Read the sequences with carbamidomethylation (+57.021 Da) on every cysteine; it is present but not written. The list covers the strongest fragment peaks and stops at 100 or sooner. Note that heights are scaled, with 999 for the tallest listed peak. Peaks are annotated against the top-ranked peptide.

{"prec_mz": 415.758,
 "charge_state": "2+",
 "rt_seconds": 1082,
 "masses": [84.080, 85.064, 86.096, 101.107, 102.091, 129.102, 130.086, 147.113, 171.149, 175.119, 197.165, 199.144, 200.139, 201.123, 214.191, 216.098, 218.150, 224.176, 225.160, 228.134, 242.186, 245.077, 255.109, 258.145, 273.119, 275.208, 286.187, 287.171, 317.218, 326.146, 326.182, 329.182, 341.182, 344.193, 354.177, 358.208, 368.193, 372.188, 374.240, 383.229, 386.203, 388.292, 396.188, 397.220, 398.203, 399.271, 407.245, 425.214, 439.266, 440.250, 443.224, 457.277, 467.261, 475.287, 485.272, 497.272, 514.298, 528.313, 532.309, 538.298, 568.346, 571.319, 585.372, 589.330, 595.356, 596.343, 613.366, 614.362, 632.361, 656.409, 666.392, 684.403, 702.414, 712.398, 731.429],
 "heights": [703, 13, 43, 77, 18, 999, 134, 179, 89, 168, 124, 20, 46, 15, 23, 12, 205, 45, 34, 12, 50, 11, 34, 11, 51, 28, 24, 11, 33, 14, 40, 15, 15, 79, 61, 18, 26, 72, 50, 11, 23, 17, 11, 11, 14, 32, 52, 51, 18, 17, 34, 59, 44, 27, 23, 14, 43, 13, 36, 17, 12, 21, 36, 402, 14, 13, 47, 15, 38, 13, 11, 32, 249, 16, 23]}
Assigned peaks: 147.113 [y1], 218.150 [y2], 317.218 [y3], 374.240 [y4], 475.287 [y5], 532.309 [y6], 589.330 [y7], 702.414 [y8], 242.186 [b2], 457.277 [b5], 514.298 [b6], 613.366 [b7], 684.403 [b8], 129.102 [y1-18], 130.086 [y1-17], 200.139 [y2-18], 201.123 [y2-17], 258.145 [y6-17^2], 571.319 [y7-18], 224.176 [b2-18], 225.160 [b2-17], 439.266 [b5-18], 440.250 [b5-17], 497.272 [b6-17], 595.356 [b7-18], 596.343 [b7-17], 666.392 [b8-18], 101.107 [a1], 214.191 [a2], 585.372 [a7], 656.409 [a8], 407.245 [precursor-17^2], 216.098 [int(GGT)], 228.134 [int(LGG)], 273.119 [int(GGTG)], 329.182 [int(LGGT)], 84.080 [imm(K-17)], 86.096 [imm(L/I)]
ID: KLGGTGVAK
Est. probability: 0.99
Mods: none
Elemental formula: C36H67N11O11
Calculated monoisotopic mass: 829.5022 Da
Share of listed intensity explained: 75%
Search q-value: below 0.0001
Measured neutral mass: 829.501 Da

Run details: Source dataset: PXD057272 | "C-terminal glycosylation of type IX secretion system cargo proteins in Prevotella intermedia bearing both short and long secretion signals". The origin of the sample is Prevotella intermedia ATCC 25611 = DSM 20706. Experimental condition: strain: ATCC 25611; medium: brain-heart infusion and tryptic soy broth with hemin, vitamin K and cysteine; time: 24 h growth. The digest was prepared with trypsin. Mass spectrometer used: Orbitrap Fusion Lumos.